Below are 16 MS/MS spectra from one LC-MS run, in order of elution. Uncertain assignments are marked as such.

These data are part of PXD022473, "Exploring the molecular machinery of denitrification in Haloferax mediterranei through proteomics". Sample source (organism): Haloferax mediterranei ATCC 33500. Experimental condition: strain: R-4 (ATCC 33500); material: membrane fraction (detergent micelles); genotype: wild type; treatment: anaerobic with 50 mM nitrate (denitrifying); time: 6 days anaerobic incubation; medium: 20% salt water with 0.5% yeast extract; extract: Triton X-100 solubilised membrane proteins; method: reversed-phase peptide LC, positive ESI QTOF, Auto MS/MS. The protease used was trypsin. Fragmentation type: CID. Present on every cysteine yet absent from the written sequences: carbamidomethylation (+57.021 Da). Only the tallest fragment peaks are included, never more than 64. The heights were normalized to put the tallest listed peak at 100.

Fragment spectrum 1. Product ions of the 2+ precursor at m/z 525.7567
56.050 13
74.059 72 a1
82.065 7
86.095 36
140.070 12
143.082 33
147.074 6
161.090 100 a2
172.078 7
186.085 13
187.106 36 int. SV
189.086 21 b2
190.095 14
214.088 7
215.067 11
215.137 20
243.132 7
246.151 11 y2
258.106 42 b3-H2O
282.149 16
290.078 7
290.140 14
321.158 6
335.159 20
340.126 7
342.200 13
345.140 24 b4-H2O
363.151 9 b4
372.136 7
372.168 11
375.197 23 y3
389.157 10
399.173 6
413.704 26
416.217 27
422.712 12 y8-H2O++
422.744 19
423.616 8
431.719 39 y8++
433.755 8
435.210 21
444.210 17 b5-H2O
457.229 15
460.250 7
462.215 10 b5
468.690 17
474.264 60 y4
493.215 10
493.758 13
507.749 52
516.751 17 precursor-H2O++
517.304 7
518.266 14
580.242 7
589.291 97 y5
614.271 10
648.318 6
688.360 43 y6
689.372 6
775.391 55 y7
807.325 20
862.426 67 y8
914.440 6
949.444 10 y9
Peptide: TSSSVDVEAR
Reliability: firm
PTMs: none; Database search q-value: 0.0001; Measured neutral mass: 1049.499 Da

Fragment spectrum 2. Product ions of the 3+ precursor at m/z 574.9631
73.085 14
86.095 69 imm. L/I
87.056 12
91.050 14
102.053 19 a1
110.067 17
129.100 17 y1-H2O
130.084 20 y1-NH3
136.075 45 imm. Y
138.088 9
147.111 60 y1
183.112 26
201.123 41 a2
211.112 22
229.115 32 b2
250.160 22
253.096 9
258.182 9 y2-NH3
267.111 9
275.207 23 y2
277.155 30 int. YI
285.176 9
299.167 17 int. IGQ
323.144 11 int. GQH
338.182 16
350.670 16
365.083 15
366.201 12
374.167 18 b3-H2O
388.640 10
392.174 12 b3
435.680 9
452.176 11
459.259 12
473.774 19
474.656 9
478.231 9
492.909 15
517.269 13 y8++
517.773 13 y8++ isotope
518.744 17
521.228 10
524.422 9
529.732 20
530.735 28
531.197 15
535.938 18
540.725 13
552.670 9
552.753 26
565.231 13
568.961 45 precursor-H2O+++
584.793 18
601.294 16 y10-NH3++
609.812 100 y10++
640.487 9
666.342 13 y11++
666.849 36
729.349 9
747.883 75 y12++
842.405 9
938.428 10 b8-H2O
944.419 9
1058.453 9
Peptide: EVYIGQHELYTDKK
Reliability: good
PTMs: none; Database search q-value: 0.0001; Measured neutral mass: 1721.867 Da

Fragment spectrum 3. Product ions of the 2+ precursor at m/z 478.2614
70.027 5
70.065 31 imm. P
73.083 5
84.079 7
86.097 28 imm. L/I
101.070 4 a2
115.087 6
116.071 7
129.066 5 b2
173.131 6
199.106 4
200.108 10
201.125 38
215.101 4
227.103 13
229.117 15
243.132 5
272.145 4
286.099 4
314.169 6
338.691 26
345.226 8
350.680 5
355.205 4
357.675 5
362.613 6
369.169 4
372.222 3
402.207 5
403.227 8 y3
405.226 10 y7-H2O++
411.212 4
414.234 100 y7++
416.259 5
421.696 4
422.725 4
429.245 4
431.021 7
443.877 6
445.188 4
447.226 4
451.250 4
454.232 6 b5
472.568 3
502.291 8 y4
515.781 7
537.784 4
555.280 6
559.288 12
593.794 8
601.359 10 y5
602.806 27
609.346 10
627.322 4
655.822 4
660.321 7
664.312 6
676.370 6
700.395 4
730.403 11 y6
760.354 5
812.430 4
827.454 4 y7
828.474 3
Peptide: GAPEVVLDR
Reliability: good
PTMs: none; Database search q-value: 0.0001; Measured neutral mass: 954.508 Da

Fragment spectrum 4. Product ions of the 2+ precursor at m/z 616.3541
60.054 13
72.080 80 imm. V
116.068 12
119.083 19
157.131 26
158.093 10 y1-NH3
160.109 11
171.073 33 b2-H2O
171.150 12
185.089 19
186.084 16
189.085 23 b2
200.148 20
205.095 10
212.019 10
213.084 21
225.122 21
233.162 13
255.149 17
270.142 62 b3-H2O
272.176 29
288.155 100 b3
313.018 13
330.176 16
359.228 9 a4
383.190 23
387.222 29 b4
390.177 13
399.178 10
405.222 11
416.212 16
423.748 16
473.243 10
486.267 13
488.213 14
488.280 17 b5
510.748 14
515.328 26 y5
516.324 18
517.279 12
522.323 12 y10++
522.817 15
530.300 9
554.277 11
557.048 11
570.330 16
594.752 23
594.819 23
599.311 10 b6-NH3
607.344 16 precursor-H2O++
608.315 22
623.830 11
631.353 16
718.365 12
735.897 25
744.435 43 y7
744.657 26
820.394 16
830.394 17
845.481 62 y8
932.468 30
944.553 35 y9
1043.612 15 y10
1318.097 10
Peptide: TSVVTQTGLAVR
Reliability: good
PTMs: none; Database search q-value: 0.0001; Measured neutral mass: 1230.694 Da

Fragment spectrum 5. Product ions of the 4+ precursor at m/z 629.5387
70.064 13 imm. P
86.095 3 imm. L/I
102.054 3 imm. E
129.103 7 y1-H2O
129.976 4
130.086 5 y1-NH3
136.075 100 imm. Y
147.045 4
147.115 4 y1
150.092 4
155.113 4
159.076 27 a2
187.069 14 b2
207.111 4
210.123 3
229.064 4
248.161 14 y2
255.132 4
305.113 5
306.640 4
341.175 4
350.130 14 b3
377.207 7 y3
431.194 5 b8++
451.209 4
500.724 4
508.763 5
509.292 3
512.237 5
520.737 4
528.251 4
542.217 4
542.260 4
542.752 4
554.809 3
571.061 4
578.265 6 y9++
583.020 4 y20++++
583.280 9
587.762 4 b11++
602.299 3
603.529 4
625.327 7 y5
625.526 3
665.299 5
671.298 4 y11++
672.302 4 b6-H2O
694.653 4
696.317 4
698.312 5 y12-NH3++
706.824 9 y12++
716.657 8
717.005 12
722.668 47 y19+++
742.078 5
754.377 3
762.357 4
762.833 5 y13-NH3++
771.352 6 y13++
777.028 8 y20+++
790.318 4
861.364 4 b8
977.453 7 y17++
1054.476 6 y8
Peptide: DAYPDKGNLEAGETYEHTFETK
Reliability: firm
PTMs: none; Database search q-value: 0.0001; Measured neutral mass: 2514.126 Da

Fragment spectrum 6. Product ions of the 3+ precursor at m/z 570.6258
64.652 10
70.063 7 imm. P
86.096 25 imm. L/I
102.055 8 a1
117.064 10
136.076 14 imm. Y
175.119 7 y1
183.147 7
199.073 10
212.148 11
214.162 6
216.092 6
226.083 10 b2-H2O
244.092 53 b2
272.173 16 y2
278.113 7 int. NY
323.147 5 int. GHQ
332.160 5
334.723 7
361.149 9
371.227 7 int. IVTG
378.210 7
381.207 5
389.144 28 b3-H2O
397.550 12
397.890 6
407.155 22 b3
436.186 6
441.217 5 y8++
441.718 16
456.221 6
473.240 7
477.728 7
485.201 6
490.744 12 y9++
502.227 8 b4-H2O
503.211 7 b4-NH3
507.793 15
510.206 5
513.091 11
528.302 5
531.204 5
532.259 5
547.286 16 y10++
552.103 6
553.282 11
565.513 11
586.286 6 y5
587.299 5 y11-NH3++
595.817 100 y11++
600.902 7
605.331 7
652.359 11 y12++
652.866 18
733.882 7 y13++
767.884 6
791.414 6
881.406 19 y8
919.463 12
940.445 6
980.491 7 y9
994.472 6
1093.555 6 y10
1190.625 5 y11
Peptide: ENYLPIVTGHQGEPR
Reliability: firm
PTMs: none; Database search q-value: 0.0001; Measured neutral mass: 1708.856 Da

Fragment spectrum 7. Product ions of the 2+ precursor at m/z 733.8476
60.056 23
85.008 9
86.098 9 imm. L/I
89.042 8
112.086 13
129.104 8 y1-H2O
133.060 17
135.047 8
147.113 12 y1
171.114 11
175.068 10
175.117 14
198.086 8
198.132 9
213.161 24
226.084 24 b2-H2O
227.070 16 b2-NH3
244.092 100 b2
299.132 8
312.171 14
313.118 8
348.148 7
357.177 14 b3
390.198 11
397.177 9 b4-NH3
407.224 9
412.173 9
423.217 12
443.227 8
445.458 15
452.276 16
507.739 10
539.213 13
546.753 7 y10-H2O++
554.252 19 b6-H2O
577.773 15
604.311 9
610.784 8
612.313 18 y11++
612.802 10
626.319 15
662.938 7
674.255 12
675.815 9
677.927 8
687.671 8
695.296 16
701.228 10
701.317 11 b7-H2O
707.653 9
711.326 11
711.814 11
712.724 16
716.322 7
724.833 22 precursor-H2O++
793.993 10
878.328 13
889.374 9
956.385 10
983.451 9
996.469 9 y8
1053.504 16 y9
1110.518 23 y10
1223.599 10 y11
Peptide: DQIGGTFQNDMLK
Reliability: good
PTMs: none; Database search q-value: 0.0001; Measured neutral mass: 1465.681 Da

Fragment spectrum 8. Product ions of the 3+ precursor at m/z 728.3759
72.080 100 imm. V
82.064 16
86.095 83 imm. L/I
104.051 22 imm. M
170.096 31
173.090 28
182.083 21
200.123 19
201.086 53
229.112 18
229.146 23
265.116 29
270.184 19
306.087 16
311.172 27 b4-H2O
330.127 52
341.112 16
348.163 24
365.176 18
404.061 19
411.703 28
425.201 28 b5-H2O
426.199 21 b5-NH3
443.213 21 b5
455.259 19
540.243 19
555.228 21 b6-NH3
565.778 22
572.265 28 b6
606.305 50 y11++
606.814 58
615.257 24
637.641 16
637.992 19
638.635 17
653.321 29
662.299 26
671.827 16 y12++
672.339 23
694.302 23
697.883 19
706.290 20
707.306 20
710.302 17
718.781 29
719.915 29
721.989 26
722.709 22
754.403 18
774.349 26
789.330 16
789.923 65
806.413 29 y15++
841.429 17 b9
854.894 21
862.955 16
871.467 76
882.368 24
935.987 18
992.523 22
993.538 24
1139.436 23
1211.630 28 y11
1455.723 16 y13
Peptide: AGVTNEGVLMPSSTEDHLVVK
Reliability: tentative
Measured neutral mass: 2182.106 Da

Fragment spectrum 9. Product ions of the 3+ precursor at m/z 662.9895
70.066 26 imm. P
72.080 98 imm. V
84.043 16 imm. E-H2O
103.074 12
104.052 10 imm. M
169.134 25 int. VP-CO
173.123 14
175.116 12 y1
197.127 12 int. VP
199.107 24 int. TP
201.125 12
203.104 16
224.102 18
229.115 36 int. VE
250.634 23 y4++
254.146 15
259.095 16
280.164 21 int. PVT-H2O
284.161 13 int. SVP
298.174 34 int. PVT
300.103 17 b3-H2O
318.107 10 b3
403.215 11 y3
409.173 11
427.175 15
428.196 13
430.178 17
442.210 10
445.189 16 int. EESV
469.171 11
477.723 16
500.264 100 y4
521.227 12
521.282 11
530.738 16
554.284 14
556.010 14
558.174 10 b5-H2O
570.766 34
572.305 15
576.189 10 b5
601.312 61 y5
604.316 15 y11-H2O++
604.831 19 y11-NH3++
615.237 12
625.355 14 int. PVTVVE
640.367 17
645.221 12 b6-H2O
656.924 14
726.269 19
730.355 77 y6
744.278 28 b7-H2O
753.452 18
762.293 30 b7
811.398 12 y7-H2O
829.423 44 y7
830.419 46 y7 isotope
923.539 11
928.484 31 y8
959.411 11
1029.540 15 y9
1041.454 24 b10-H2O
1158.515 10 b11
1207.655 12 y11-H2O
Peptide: EGMEESVPVTVVETPPMR
Reliability: firm
PTMs: none; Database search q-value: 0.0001; Measured neutral mass: 1985.947 Da

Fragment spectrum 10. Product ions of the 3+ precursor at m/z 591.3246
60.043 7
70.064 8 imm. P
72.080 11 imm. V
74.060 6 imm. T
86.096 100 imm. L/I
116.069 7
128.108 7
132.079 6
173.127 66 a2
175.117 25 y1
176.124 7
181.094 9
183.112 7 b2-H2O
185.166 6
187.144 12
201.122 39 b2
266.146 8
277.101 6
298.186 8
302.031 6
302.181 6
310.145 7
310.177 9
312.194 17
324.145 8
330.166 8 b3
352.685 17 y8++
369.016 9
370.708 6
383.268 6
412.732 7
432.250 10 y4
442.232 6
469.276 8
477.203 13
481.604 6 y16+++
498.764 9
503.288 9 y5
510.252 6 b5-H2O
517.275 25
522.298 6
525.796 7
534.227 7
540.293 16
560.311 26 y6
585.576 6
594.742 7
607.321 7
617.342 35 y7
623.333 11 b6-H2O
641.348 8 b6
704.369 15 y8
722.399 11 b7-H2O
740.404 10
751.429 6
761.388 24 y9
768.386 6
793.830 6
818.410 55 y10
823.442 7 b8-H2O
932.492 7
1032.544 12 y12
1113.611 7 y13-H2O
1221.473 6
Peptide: SIEPTLVTLGGSGGASGLR
Reliability: firm
PTMs: none; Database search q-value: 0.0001; Measured neutral mass: 1770.952 Da

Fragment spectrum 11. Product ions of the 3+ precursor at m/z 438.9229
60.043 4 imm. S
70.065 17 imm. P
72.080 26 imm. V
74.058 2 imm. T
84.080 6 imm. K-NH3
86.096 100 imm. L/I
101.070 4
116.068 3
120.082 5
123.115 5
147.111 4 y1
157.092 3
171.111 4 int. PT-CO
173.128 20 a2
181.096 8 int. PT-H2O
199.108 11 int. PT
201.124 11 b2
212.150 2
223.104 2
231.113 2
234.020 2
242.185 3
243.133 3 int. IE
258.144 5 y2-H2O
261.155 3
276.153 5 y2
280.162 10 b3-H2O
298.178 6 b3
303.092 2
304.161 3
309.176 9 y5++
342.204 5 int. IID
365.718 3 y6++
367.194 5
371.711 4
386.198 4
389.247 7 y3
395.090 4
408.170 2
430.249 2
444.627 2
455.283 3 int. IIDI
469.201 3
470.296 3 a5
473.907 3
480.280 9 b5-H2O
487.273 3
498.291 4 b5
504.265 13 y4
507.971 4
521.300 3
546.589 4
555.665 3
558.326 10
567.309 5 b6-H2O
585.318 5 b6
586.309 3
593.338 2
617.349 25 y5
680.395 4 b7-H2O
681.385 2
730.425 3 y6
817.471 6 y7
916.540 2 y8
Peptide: LSPTVSIIDIEK
Reliability: firm
PTMs: none; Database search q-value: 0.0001; Measured neutral mass: 1313.747 Da

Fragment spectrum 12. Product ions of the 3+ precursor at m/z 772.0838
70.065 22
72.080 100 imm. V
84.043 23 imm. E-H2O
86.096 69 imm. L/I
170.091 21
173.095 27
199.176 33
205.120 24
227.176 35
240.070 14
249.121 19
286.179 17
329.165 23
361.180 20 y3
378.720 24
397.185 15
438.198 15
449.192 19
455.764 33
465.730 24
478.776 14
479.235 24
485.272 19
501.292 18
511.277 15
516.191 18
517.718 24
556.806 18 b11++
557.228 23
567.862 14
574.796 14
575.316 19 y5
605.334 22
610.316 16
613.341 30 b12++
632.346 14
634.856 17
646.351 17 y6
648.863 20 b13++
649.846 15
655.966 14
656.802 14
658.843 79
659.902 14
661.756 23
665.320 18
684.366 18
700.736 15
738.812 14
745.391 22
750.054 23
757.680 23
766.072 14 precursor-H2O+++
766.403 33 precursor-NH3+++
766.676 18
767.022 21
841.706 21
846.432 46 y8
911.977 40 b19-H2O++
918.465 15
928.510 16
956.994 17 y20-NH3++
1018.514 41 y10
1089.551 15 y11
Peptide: LRDAGITTVGQLATAEAATLADR
Reliability: good
PTMs: none; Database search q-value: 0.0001; Measured neutral mass: 2313.230 Da

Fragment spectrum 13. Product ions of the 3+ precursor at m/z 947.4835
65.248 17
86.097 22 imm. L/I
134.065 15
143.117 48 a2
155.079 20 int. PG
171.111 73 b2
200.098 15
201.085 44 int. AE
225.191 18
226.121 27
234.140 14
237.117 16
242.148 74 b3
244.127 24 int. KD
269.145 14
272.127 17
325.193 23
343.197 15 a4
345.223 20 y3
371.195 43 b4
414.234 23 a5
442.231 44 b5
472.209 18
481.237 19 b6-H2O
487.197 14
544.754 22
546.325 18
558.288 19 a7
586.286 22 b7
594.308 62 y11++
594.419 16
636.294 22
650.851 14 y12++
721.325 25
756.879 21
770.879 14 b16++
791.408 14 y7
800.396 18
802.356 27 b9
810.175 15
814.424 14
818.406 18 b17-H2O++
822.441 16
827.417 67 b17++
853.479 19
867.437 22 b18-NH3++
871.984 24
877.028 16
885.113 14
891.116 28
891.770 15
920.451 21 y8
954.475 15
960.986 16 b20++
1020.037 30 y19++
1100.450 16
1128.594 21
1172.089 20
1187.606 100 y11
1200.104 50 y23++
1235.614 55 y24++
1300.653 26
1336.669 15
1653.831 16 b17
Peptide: GIAEAGSTDPAEVKDVLPGLEMDTVLGR
Reliability: good
PTMs: none; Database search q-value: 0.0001; Measured neutral mass: 2839.429 Da

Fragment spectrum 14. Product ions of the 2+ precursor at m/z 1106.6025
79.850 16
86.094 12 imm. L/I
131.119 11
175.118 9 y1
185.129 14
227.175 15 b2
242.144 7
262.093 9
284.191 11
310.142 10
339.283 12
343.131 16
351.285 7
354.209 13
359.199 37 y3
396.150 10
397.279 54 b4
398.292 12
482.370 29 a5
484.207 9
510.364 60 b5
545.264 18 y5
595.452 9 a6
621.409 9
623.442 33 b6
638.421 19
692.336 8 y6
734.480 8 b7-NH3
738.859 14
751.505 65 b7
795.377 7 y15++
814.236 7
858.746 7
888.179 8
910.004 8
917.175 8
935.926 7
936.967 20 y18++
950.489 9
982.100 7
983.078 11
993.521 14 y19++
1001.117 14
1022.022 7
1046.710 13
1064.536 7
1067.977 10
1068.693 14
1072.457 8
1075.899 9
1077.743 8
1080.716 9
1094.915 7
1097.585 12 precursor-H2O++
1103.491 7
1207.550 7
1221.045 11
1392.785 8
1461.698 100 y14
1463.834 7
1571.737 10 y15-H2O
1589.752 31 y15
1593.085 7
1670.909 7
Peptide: LILGLLQPDTGSAQLFGEPSR
Reliability: firm
PTMs: none; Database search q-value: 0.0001; Measured neutral mass: 2211.190 Da

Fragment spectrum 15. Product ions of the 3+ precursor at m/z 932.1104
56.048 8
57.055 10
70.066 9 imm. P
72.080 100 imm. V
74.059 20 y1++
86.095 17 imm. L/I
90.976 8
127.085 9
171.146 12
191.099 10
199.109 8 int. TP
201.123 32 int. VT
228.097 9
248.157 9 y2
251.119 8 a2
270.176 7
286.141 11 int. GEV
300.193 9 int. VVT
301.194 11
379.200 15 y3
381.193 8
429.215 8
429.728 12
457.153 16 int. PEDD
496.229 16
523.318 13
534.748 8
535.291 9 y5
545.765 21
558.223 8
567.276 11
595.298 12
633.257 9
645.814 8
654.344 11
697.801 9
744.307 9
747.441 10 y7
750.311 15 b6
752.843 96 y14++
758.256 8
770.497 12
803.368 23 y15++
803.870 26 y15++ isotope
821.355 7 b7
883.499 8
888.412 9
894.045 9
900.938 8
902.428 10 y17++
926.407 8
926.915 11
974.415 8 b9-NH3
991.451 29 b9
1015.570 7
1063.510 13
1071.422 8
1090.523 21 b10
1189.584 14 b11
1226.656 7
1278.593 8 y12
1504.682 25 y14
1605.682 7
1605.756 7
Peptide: MFEDNIAGLVVTPEDDDGEVLGVMTK
Reliability: good
PTMs: none; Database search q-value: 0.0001; Measured neutral mass: 2793.309 Da

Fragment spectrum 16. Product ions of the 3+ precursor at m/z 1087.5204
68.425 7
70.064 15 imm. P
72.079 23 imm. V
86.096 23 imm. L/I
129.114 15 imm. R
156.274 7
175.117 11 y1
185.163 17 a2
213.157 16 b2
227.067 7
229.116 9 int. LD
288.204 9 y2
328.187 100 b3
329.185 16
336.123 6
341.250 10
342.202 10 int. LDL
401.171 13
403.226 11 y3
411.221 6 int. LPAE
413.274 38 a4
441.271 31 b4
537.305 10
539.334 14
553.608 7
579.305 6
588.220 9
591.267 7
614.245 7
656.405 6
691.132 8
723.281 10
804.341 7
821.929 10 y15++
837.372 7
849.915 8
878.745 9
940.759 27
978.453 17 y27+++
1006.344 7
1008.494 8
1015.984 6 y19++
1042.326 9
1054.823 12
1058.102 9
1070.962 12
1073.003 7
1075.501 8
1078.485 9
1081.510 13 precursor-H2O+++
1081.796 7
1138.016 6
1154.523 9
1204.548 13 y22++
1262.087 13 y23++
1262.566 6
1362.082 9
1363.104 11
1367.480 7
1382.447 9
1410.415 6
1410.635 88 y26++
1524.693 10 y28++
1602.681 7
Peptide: VLDLPAEDTFESDADALREAVEAGEVDDLR
Reliability: good
PTMs: none; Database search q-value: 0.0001; Measured neutral mass: 3259.539 Da